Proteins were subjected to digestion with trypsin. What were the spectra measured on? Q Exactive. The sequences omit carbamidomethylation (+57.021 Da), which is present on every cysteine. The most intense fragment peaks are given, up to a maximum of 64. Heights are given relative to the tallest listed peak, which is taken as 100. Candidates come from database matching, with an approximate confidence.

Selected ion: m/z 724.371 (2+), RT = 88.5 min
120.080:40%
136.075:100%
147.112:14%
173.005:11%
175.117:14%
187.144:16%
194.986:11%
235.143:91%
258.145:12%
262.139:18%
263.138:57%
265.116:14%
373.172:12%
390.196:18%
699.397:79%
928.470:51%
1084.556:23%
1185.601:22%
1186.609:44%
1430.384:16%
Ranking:
#1 VYTGVNDPVLQDK, probability 0.90
PTMs: none
Formula: C64H102N16O22
Calculated mass: 1446.7355 Da
Intensity explained: 84%
Bond coverage: 7 of 12
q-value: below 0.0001
From protein: glucose-6-phosphate 1-epimerase (THAPSDRAFT_31636, B8BQI4)
Precursor neutral mass: 1446.727 Da
Order not fixed by the main ion series: V1-Y2, G4-V5, N6-D7, P8-L10
Fragment assignments:
120.080:40% [none]
136.075:100% [imm(Y)]
147.112:14% [y1+]
173.005:11% [none]
175.117:14% [none]
187.144:16% [none]
194.986:11% [none]
235.143:91% [a2+]
258.145:12% [TGV internal]
262.139:18% [y2+]
263.138:57% [b2+]
265.116:14% [YT internal]
373.172:12% [y3-NH3+]
390.196:18% [y3+]
699.397:79% [y6+]
928.470:51% [y8+]
1084.556:23% [y10+]
1185.601:22% [y11+]
1186.609:44% [b11+]
1430.384:16% [none]